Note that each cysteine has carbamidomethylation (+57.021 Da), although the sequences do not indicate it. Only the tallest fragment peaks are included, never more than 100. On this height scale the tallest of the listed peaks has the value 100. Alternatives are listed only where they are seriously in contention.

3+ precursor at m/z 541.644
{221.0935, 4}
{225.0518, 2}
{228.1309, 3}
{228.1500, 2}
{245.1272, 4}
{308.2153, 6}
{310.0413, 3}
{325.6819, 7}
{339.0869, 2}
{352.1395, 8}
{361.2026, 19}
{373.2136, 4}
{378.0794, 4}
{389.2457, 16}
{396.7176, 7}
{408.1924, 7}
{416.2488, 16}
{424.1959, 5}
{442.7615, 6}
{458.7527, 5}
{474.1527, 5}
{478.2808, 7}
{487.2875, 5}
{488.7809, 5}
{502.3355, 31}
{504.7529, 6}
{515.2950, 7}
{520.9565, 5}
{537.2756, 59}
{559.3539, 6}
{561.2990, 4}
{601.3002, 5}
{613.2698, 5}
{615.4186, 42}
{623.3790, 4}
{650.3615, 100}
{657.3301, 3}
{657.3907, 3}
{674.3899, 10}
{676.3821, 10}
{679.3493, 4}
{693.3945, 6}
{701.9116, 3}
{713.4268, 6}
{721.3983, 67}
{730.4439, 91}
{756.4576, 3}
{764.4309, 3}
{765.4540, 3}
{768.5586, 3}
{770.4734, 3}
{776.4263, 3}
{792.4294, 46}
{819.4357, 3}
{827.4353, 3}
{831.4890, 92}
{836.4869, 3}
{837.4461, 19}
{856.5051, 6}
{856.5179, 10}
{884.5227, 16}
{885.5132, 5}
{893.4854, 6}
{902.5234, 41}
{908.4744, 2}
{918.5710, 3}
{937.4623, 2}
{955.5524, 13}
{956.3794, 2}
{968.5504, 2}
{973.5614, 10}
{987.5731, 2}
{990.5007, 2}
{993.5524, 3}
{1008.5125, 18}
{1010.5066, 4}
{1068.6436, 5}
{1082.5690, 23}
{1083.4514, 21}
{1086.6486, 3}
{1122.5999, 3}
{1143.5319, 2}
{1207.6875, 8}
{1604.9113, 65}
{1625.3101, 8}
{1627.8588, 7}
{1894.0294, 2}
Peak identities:
ion	m/z
y2	389.25
y3	502.34
y4	615.42
y4++	308.22
y5	730.44
y6	831.49
y6++	416.25
y7	902.52
y8	973.56
y8++	487.29
y9	1086.65
b4	424.20
b5	537.28
b6	650.36
b6++	325.68
b7	721.40
b7++	361.20
b8	792.43
b8++	396.72
b9	893.49
b10	1008.51
b10++	504.75
b11++	561.30
y5-NH3	713.43
y7-H2O	884.52
y7-NH3	885.51
y7-H2O++	442.76
y8-H2O	955.55
y8-H2O++	478.28
y9-H2O	1068.64
b10-H2O	990.50
Assignment: HNTALLAATDLLK(+86.04)R
Confidence: 90%
Backbone bonds with an ion: 9 of 13
Protein match: Ubiquinone biosynthesis monooxygenase COQ6, mitochondrial (Coq6, Q8R1S0)
Order not shown by the fragments: H1-A4, K13-R14

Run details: Species of origin: Mus musculus. Protease for the digest: trypsin. The experiment used timsTOF Pro as its mass spectrometer. Fragments with a clear isotope pattern were recalculated as singly charged ions.